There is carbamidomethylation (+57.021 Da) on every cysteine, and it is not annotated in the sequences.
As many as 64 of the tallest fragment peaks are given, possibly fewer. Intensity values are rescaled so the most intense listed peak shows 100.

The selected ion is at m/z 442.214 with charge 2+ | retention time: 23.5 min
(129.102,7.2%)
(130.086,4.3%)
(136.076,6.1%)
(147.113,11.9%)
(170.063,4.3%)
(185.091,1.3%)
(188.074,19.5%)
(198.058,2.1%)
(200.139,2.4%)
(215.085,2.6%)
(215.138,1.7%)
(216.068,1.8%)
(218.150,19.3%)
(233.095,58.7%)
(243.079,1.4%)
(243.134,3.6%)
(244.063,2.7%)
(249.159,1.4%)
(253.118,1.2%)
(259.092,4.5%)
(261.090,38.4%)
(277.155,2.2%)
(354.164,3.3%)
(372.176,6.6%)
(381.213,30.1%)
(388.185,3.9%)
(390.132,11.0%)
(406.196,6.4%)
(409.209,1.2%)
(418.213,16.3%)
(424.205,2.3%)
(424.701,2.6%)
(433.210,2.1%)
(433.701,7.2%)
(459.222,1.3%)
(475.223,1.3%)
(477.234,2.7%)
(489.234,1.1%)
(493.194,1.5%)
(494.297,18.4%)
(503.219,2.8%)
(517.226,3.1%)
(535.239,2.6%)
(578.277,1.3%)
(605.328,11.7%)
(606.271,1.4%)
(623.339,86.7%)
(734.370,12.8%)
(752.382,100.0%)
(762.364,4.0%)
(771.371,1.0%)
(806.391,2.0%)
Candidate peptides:
1) MEEIYAK (prob. 99%)
Theoretical neutral mass: 882.4157 Da
Explained intensity: 86%
Cleavages seen: 6 of 6
Peak annotations:
147.113 → y1
218.150 → y2
381.213 → y3
494.297 → y4
623.339 → y5
752.382 → y6
261.090 → b2
390.132 → b3
503.219 → b4
129.102 → y1-H2O
130.086 → y1-NH3
200.139 → y2-H2O
605.328 → y5-H2O
734.370 → y6-H2O
243.079 → b2-H2O
233.095 → a2
475.223 → a4
433.210 → p-H2O++
433.701 → p-NH3++
215.138 → internal EI-CO
243.134 → internal EI
249.159 → internal IY-CO
259.092 → internal EE
277.155 → internal IY
354.164 → internal EEI-H2O
372.176 → internal EEI
388.185 → internal EIY-H2O
406.196 → internal EIY
477.234 → internal EIYA
535.239 → internal EEIY
136.076 → Imm-Y

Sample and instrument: Sample conditions: run type: standard. Precursor fragmentation: HCD. These are synthetic peptides, not a digest.